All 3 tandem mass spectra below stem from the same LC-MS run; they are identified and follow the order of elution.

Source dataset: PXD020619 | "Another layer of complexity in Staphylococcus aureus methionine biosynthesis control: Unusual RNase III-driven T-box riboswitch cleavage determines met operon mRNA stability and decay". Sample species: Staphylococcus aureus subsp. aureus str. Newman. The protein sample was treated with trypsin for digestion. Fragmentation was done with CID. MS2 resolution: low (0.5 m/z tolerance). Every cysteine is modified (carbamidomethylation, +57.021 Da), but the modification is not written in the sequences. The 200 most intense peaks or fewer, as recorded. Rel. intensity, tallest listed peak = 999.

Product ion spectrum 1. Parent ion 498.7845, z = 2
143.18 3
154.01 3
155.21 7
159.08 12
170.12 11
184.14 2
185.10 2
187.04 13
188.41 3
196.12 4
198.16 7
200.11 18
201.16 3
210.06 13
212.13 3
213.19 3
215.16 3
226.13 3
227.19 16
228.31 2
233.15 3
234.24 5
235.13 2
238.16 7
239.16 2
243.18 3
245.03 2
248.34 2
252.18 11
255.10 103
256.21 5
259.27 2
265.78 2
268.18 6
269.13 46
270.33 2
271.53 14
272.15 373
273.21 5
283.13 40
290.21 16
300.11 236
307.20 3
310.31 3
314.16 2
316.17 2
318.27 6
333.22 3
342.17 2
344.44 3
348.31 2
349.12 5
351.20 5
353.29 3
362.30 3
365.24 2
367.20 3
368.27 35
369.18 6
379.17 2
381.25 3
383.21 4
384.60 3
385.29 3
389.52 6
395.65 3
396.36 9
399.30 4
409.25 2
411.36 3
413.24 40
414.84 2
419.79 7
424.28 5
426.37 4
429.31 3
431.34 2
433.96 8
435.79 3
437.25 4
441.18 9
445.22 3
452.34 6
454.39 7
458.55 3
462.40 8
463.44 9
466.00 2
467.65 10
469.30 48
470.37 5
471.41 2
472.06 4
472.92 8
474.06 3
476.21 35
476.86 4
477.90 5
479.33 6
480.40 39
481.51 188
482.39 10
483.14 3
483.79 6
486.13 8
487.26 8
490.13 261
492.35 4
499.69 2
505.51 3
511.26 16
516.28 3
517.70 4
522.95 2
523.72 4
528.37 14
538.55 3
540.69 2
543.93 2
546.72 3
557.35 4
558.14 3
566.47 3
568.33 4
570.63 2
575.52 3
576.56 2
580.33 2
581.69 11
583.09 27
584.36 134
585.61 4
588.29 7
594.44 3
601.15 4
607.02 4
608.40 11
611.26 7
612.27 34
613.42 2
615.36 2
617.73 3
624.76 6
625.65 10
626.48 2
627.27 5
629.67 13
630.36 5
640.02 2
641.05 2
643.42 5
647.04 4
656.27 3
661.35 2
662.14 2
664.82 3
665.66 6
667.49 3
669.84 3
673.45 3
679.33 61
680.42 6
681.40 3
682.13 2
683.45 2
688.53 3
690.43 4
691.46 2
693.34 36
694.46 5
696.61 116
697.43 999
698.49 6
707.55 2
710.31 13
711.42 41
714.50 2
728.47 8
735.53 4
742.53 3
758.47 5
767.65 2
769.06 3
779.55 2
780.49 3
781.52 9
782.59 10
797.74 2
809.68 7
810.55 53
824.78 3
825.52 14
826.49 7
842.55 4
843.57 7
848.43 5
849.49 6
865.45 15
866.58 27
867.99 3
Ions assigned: 269.13 (y2), 272.15 (a2), 283.13 (b2-17), 300.11 (b2), 368.27 (y3), 369.18 (y3 13C), 413.24 (b3), 469.30 (y4), 470.37 (y4 13C), 490.13 (prec-18(2+)), 584.36 (y5), 679.33 (y6-18), 680.42 (y6-18 13C), 697.43 (y6), 698.49 (y6 13C), 711.42 (b6-17), 810.55 (y7)
Leading candidate: WIIDTVNK(+8)
Estimated confidence: 99%
Formula: C40[13C]6H73N9[15N]2O13
Precursor error: +1.3 ppm
Stretches of unproven order: N7-K8

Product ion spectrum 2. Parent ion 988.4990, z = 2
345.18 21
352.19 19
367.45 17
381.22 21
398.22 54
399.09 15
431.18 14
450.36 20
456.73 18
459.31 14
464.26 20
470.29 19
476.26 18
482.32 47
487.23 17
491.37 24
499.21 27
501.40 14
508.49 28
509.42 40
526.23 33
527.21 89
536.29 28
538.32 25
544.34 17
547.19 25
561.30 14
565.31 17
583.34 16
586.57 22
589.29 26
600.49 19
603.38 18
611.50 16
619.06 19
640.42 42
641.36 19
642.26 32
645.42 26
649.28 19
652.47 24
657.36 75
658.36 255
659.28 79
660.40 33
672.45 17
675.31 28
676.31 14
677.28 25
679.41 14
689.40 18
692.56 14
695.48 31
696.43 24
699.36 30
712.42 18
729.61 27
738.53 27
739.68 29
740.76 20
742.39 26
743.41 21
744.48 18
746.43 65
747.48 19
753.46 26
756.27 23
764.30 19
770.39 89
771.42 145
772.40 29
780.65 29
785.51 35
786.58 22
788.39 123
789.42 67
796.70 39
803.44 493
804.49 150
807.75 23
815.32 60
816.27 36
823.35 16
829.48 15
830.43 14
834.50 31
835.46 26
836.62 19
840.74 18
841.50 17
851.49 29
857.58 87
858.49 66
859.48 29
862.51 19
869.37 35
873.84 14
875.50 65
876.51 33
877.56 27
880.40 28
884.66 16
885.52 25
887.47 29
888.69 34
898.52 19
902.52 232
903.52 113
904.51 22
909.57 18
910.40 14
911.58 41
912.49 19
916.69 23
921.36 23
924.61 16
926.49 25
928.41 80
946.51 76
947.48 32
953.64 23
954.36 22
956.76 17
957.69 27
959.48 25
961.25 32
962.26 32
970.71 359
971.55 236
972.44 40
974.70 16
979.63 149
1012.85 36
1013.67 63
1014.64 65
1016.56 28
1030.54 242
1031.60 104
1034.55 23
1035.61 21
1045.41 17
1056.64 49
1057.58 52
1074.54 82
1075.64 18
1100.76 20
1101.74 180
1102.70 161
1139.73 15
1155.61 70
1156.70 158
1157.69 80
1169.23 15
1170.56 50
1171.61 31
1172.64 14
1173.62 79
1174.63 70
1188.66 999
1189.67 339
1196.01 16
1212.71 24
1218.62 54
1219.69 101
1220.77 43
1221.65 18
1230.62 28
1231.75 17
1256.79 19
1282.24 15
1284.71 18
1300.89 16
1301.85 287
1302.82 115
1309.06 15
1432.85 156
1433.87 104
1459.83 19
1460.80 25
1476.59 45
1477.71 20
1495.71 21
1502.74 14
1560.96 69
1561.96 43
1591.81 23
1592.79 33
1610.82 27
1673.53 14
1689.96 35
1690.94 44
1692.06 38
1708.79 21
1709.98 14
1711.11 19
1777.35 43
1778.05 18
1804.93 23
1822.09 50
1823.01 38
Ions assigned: 398.22 (b4-18), 482.32 (y4), 526.23 (b5-18), 527.21 (b5-17), 645.42 (y5), 657.36 (b6-18), 658.36 (b6-17), 659.28 (b6-17 13C), 675.31 (b6), 676.31 (b6 13C), 746.43 (y6), 747.48 (y6 13C), 770.39 (b7-18), 771.42 (b7-17), 772.40 (b7-17 13C), 785.51 (y7-18), 786.58 (y7-18 13C), 788.39 (b7), 789.42 (b7 13C), 803.44 (y7), 804.49 (y7 13C), 875.50 (b8), 876.51 (b8 13C), 885.52 (y8-17), 902.52 (y8), 903.52 (y8 13C), 928.41 (b9-18), 946.51 (b9), 947.48 (b9 13C), 979.63 (prec-18(2+)), 1030.54 (y9), 1031.60 (y9 13C), 1057.58 (b10-17), 1074.54 (b10), 1075.64 (b10 13C), 1101.74 (y10), 1155.61 (b11-18), 1156.70 (b11-17), 1157.69 (b11-17 13C), 1173.62 (b11), 1174.63 (b11 13C), 1188.66 (y11), 1189.67 (y11 13C), 1230.62 (b12), 1231.75 (b12 13C), 1301.85 (y12), 1302.82 (y12 13C), 1432.85 (y13), 1433.87 (y13 13C), 1591.81 (b15-18), 1592.79 (b15-17), 1689.96 (y15), 1708.79 (b16), 1709.98 (b16 13C), 1804.93 (b17-17)
Leading candidate: QASEQMISAQVGTYDVIK(+8)
Estimated confidence: 99%
Formula: C78[13C]6H138N20[15N]2O30S
Precursor error: +1.1 ppm
Stretches of unproven order: Q1-S3, E4-Q5, D15-V16, I17-K18

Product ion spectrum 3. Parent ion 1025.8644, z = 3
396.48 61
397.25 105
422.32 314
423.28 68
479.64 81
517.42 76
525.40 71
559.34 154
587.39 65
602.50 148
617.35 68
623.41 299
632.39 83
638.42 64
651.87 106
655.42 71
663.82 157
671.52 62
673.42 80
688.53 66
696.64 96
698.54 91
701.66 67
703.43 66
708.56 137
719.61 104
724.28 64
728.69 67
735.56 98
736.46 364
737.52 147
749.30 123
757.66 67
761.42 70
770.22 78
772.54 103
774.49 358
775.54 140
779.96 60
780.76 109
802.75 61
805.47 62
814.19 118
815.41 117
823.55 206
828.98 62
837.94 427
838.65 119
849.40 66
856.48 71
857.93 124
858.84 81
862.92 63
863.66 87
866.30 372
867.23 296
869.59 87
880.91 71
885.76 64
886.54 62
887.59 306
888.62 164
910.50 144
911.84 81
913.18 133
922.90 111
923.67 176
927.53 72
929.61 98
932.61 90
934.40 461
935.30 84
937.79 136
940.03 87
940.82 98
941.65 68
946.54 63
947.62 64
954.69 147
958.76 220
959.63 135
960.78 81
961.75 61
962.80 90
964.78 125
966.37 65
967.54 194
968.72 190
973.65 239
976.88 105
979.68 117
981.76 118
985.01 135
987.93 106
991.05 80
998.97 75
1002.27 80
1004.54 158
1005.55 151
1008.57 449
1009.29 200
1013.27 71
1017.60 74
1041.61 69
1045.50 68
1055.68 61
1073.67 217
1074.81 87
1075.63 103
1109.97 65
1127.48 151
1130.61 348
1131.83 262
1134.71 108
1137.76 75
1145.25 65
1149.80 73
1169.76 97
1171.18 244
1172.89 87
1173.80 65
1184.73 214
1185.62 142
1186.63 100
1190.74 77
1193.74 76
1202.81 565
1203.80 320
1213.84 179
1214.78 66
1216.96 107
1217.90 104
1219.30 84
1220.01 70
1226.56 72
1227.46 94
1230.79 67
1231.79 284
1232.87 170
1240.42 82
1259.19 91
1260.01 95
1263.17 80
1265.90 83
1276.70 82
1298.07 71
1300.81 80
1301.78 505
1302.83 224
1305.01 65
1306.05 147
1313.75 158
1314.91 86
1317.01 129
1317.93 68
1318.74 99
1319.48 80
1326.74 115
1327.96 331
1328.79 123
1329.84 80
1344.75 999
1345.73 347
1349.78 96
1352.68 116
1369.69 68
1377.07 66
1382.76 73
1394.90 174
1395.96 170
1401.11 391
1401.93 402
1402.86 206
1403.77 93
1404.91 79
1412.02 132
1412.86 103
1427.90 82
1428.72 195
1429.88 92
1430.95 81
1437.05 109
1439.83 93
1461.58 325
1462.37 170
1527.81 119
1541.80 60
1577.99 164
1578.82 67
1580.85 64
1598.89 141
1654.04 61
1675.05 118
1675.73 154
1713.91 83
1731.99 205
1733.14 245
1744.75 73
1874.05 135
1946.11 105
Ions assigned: 397.25 (b3), 422.32 (y4), 423.28 (y4 13C), 559.34 (y5), 623.41 (b5), 655.42 (y6-18), 673.42 (y6), 736.46 (b6), 737.52 (b6 13C), 774.49 (y7), 775.54 (y7 13C), 805.47 (b7-18), 823.55 (b7), 837.94 (y15(2+)), 866.30 (y16(2+)), 869.59 (y8-18), 887.59 (y8), 888.62 (y8 13C), 910.50 (b8), 937.79 (b17(2+)), 958.76 (y9), 959.63 (y9 13C), 967.54 (b9), 973.65 (y18(2+)), 1002.27 (b18(2+)), 1073.67 (y10), 1074.81 (y10 13C), 1130.61 (b10), 1227.46 (y23(2+)), 1259.19 (b23(2+)), 1301.78 (y12), 1302.83 (y12 13C), 1326.74 (b12-18), 1327.96 (b24(2+)), 1344.75 (b12), 1345.73 (b12 13C), 1401.93 (b13), 1402.86 (b13 13C), 1412.02 (b26(2+)), 1461.58 (b27(2+)), 1731.99 (y16), 1733.14 (y16 13C), 1874.05 (b17), 1946.11 (y18)
Leading candidate: R(+10)DDIIISSGYTIGPFEVEDALTNHPAVK(+8)
Estimated confidence: 99%
Formula: C124[13C]12H213N29[15N]6O45
Precursor error: +1.1 ppm
Stretches of unproven order: R1-D3, T11-I12, P14-E16, P25-A26